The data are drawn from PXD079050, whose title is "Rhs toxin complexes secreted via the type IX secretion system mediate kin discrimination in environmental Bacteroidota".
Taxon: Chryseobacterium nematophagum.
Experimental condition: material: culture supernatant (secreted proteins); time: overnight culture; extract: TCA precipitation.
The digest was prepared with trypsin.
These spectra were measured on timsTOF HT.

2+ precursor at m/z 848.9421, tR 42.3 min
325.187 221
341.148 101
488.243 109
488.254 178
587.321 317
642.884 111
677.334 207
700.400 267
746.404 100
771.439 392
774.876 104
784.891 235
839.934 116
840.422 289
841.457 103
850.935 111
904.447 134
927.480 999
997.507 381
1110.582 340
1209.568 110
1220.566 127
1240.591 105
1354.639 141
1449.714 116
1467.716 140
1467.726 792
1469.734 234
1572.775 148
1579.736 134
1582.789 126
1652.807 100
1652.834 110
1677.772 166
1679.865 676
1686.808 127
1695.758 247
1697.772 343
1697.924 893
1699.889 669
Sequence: KTPMELSYMQVEKI
Probability correct: 0.90
Formula: C75H125N17O23S2
Cleavages seen: 5 of 13
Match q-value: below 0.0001
Organism: Chryseobacterium nematophagum
Measured neutral mass: 1695.870 Da
Residues the ladder does not order: P3-E5, S7-Q10, V11-I14
Assignments:
ion	m/z
b13-NH3²⁺	774.88
y13²⁺	784.89
precursor-H2O²⁺	839.93
precursor-NH3²⁺	840.42
y8	997.51
y9	1110.58
b10	1209.57
y12-H2O	1449.71
y12	1467.73